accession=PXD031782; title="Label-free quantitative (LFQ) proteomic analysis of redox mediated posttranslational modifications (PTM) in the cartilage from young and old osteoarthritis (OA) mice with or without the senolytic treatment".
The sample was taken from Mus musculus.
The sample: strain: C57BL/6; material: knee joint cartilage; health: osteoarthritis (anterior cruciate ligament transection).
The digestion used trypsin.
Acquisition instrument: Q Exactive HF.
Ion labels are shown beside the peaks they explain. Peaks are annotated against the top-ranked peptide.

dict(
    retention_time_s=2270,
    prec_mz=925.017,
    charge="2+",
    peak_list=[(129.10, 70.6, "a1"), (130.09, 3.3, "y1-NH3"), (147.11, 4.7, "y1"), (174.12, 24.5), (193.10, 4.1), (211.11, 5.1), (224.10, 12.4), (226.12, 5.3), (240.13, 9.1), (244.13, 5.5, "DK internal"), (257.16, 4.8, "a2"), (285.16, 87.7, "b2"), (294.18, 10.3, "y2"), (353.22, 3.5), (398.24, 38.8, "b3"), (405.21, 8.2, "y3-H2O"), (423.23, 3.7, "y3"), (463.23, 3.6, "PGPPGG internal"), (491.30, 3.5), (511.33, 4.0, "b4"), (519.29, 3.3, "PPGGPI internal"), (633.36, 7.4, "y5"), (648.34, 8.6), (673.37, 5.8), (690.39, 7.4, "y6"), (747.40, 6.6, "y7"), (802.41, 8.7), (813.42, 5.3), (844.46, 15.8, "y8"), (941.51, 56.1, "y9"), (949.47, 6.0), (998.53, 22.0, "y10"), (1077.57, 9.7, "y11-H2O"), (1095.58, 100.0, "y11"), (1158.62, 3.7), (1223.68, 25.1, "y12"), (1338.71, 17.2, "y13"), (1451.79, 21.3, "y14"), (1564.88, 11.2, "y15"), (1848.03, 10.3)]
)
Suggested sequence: (cam)-VQILDKPGPPGGPIEFK
Estimated confidence: favoured, 75%
Close rivals: n/a
Precursor neutral mass: 1848.019 Da